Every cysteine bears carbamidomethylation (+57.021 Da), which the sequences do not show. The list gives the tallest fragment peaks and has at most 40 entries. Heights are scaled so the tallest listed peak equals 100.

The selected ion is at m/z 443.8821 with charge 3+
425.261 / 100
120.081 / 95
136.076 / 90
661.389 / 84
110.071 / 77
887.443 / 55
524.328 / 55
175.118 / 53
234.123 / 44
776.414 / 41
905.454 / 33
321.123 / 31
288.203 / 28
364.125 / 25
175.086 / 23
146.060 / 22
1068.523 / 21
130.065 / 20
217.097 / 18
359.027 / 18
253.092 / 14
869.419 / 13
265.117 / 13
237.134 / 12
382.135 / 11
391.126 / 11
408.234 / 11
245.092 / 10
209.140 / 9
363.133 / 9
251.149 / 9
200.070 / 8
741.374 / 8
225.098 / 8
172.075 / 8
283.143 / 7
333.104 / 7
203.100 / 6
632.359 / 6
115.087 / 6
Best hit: NFYEDHVHIR [firm]
Formula: C60H84N18O17
Calculated mass: 1328.6262 Da
Precursor mass error: -1.3 ppm
Cleavages seen: 8 of 9
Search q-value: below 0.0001
Protein match: 4Fe-4S ferredoxin-type domain-containing protein (HMPREF9195_02062, A0AA87TFS3)
Residues the ladder does not order: N1-F2
Marked peaks: 425.261 y3, 120.081 imm F, 136.076 imm Y, 661.389 y5, 110.071 imm H, 887.443 y7-H2O, 524.328 y4, 175.118 y1, 234.123 a2, 776.414 y6, 905.454 y7, 288.203 y2, 364.125 internal EDH-H2O, 1068.523 y8, 253.092 internal DH, 237.134 internal HV, 382.135 internal EDH, 408.234 y3-NH3, 245.092 b2-NH3, 209.140 internal HV-CO, 251.149 internal HI, 225.098 internal DH-CO

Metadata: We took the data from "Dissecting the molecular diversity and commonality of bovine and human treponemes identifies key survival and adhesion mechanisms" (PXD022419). Conditions of this sample: material: cell pellet. Protease used: trypsin. Acquisition was done on Q Exactive.